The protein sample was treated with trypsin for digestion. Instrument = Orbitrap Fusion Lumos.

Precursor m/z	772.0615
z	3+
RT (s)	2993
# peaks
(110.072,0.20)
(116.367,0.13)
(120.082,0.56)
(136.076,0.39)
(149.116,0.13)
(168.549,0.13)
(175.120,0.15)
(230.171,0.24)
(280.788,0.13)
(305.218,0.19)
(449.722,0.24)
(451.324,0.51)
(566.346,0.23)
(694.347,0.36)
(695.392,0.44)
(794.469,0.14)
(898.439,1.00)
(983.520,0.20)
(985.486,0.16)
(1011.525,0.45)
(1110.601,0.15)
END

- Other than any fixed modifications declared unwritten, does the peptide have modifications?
  Yes, specifically a TMTpro tag on the N-terminus, carbamidomethylation on C10 and a TMTpro tag on K14.

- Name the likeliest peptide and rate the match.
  {"[TMTpro]-EMEFGIVYSC[Carbamidomethyl]VEDK[TMTpro]": 0.99}

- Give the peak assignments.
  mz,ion
120.082,F immonium
136.076,Y immonium
305.218,tag ion
451.324,y1
566.346,y2
694.347,b3
695.392,y3
794.469,y4
898.439,b5
1011.525,b6
1110.601,b7

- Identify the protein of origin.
  Inositol monophosphatase 1 (Impa1, O55023), residues 116 to 129.

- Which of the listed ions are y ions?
  y1, y2, y3 and y4.